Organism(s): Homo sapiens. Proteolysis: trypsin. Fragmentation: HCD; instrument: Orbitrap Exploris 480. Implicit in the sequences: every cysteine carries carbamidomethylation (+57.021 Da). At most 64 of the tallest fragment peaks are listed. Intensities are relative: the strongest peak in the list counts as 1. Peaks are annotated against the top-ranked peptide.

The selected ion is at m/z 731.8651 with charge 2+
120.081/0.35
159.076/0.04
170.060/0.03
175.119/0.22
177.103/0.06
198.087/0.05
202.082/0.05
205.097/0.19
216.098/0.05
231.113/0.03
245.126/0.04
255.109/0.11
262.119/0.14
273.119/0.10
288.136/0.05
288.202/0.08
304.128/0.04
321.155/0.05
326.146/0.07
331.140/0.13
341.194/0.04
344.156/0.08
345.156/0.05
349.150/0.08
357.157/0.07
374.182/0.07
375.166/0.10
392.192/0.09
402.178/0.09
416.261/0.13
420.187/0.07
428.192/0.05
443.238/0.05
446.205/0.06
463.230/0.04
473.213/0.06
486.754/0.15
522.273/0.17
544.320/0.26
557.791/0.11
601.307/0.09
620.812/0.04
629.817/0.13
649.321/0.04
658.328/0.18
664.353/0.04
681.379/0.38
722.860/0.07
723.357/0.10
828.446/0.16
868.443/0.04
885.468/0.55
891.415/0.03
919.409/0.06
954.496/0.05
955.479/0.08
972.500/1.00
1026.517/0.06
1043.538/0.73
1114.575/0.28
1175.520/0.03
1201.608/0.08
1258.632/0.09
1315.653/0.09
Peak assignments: {"120.081": "F immonium", "159.076": "int SA", "175.119": "y1", "177.103": "a2", "198.087": "int GSA-H2O", "202.082": "int GGS", "205.097": "b2", "216.098": "int GSA", "262.119": "b3", "273.119": "int GGSA", "288.202": "y2", "321.155": "a4", "331.140": "b4-H2O", "349.150": "b4", "392.192": "a5", "402.178": "b5-H2O", "416.261": "y3", "420.187": "b5", "443.238": "y7^2+", "473.213": "b6-H2O", "486.754": "y8^2+", "522.273": "y9^2+", "544.320": "y4", "557.791": "y10^2+", "601.307": "y11^2+", "620.812": "y12-H2O^2+", "629.817": "y12^2+", "649.321": "y13-H2O^2+", "658.328": "y13^2+", "664.353": "y5-NH3", "681.379": "y5", "722.860": "precursor-H2O^2+", "723.357": "precursor-H2O^2+ isotope", "828.446": "y6", "868.443": "y7-NH3", "885.468": "y7", "891.415": "a10", "919.409": "b10", "954.496": "y8-H2O", "955.479": "y8-NH3", "972.500": "y8", "1026.517": "y9-NH3", "1043.538": "y9", "1114.575": "y10", "1175.520": "b12", "1201.608": "y11", "1258.632": "y12", "1315.653": "y13"}
Proposed sequence: FGGSAASGFHQQLR (prob. 0.99)
Mods: none | Monoisotopic mass: 1461.7113 Da | Precursor mass error: +3.0 ppm | Matched intensity: 88% | Bonds covered: 13 of 13 | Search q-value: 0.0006 | Protein: Histone acetyltransferase KAT6A (KAT6A, Q92794) | Position in protein: 135-148 | Peptide ends: one end was not made by the enzyme | Order not fixed by the main ion series: none